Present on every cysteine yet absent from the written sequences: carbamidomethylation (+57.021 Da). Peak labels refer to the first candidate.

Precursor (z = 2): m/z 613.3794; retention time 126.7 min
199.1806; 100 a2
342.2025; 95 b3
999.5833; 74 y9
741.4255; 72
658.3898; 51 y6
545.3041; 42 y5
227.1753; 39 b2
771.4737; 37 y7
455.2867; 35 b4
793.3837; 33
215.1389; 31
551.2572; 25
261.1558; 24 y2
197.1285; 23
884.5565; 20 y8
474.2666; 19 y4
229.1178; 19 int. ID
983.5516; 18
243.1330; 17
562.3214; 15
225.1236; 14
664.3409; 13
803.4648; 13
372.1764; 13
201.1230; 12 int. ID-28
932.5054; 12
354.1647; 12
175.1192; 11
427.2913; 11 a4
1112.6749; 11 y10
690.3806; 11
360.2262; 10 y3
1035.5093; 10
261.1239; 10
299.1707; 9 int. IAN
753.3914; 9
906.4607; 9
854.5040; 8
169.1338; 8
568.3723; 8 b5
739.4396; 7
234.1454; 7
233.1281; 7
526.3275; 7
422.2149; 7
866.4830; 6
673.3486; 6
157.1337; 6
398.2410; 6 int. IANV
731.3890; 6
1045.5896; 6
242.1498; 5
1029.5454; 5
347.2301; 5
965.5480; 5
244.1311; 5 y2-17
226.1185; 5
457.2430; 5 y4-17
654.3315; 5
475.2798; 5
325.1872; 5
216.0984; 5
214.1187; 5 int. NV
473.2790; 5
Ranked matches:
1) IIDLLIANVNK - confident
Modifications: none | Elemental formula: C56H100N14O16 | Calculated mass: 1224.7442 Da | Precursor error: +0.1 ppm | Bond coverage: 9 of 10 | Species: Aquifex aeolicus

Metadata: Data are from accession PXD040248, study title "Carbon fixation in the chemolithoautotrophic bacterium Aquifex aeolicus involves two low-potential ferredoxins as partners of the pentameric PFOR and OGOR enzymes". The sample originates from Aquifex aeolicus. Recorded for this sample: strain: VF5; material: cells; medium: SME mineral medium with thiosulfate under H2/CO2; time: late exponential phase; extract: total protein extract (5% SDS), S-Trap digestion. Digestion enzyme: trypsin. Instrument and fragmentation method: Q Exactive, HCD.